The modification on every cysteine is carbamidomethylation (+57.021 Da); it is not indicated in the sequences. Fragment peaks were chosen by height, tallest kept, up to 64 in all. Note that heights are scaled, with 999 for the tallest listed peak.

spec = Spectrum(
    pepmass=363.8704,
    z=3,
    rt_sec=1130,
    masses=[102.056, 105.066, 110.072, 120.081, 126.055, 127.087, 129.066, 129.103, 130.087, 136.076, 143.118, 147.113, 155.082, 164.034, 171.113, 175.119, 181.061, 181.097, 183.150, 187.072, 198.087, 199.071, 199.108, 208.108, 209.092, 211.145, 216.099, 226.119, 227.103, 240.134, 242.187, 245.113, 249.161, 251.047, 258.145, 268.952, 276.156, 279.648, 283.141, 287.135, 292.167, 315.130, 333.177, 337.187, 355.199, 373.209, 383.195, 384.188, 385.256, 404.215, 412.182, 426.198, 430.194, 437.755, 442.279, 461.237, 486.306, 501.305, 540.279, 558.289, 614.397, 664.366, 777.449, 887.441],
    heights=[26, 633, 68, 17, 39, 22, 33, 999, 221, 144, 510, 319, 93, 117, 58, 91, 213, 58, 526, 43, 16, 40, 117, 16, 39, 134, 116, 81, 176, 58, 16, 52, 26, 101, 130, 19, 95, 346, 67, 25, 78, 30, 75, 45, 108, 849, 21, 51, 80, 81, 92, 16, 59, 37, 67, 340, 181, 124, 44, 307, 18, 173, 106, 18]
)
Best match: SQPIYKPEK (prob. 99%)
Chemical formula: C50H80N12O15
Error: +2.5 ppm
Intensity explained: 39%
Bond coverage: 7 of 8
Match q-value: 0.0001
Neutral mass: 1088.589 Da
Assigned peaks:
- 102.056: immonium E
- 129.103: y1-H2O
- 130.087: y1-NH3
- 136.076: immonium Y
- 147.113: y1
- 198.087: b2-H2O
- 199.071: b2-NH3
- 216.099: b2
- 258.145: y2-H2O
- 276.156: y2
- 355.199: y3-H2O
- 373.209: y3
- 437.755: y7++
- 501.305: y4
- 664.366: y5
- 777.449: y6

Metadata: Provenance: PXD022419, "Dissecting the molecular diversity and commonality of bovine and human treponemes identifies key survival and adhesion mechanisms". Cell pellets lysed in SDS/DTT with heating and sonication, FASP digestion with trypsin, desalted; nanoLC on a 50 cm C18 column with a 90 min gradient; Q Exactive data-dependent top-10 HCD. The sample was digested using trypsin. The peptides were measured on Q Exactive.